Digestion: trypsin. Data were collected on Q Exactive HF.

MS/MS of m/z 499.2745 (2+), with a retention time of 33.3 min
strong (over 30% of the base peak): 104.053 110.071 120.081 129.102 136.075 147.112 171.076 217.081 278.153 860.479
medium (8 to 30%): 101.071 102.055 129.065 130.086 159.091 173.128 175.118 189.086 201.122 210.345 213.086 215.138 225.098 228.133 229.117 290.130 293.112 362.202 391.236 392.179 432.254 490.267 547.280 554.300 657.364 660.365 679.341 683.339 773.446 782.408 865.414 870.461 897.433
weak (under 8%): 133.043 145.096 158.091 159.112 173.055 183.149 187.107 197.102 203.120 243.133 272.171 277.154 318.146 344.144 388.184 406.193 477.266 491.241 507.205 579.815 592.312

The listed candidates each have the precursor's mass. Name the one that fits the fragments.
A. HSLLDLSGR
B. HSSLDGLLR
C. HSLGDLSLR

The answer is A. Match counts for b and y ions: 7 for A, 4 for B and 5 for C.

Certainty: secure, 98%
Fragment ions:
110.07 Imm-H
158.09 y1-NH3
175.12 y1
197.10 a2
225.10 b2
432.25 y4
490.27 precursor-H2O++
547.28 y5
660.37 y6
773.45 y7
860.48 y8